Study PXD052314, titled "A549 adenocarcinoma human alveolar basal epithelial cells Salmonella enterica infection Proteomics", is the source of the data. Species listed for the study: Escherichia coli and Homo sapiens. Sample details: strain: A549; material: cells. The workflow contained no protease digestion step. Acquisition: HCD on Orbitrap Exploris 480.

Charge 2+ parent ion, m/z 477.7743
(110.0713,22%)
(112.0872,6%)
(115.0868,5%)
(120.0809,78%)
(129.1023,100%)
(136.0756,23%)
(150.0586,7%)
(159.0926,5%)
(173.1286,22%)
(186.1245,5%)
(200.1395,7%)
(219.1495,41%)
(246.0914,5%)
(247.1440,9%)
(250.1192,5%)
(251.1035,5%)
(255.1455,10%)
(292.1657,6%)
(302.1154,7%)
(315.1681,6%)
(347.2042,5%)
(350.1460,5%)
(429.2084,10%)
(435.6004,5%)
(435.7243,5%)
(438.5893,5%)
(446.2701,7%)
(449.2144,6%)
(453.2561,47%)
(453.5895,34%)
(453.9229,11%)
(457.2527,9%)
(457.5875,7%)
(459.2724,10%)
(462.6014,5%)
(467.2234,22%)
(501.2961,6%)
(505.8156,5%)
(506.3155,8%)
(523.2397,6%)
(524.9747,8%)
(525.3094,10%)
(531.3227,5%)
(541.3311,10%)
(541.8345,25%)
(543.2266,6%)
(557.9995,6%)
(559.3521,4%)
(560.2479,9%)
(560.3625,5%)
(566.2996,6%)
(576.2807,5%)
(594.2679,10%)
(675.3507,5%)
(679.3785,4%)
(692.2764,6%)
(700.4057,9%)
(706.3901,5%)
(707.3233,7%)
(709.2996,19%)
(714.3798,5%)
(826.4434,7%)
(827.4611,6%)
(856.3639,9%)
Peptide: KFLVPDHV
How sure: 0.99
Could also be: nothing close
Mods: none | Formula: C46H71N11O11 | Calculated monoisotopic mass: 953.5335 Da | Precursor mass error: +0.6 ppm | Share of listed intensity explained: 21% | Bonds covered: 5 of 7 | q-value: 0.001 | Order not fixed by the main ion series: P5-D6, H7-V8
Marked peaks:
- Imm-F, 120.0809
- y4, 467.2234
- Imm-H, 110.0713
- y2, 255.1455
- b6, 700.4057
- y7, 826.4434
- y4-H2O, 449.2144
- y5, 566.2996
- int PDH, 350.1460
- y6, 679.3785